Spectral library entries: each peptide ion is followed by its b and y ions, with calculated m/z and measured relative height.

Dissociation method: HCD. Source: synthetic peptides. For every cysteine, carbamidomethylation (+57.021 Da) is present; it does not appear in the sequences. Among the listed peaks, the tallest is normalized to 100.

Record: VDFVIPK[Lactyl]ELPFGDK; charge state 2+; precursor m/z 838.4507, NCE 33
147.113 10 y1
215.103 19 b2
262.140 4 y2
319.161 7 y3
362.171 100 b3
461.239 23 b4
551.793 15 y9^2+
563.282 61 y5
676.366 11 y6
805.409 10 y7
1005.525 6 y8
1102.578 60 y9
1215.662 12 y10

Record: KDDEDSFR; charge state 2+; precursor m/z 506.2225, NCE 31
175.119 98 y1
244.129 13 b2
302.116 1 b5^2+
322.187 8 y2
359.156 4 b3
409.219 28 y3
419.167 1 b7^2+
524.246 9 y4
603.226 3 b5
653.289 25 y5
690.258 1 b6
768.316 31 y6
837.326 4 b7
883.343 100 y7

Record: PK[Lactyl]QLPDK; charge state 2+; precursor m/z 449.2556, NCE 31
147.113 70 y1
262.140 31 y2
298.176 66 b2
359.193 100 y3
400.729 2 y6^2+
426.235 90 b3
472.277 18 y4
539.319 82 b4
600.335 28 y5
636.372 5 b5
751.398 22 b6
800.451 52 y6

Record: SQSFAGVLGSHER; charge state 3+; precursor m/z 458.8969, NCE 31
175.119 57 y1
216.098 91 b2
264.630 3 y4^2+
293.141 11 y5^2+
303.130 5 b3
304.162 6 y2
349.683 27 y6^2+
399.217 13 y7^2+
427.728 34 y8^2+
463.246 50 y9^2+
528.253 14 y4
536.780 9 y10^2+
578.257 2 b6
580.296 26 y11^2+
585.274 100 y5
677.325 2 b7
698.358 94 y6
797.426 12 y7
854.448 60 y8
925.485 33 y9

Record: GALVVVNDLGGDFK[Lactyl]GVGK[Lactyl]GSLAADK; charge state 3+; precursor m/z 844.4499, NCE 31
147.113 30 y1
242.150 63 b3
262.140 27 y2
333.177 40 y3
341.218 100 b4
404.214 27 y4
440.287 50 b5
517.298 24 y5
537.793 3 y11^2+
539.355 7 b6
604.330 8 y6
637.851 12 y12^2+
653.398 1 b7
661.352 58 y7
768.425 22 b8
825.920 9 y16^2+
861.468 20 y8
881.509 7 b9
882.462 1 y17^2+
918.489 56 y9
964.510 9 b19^2+
995.552 2 b11
1017.557 15 y10
1074.579 15 y11
1135.605 11 b23^2+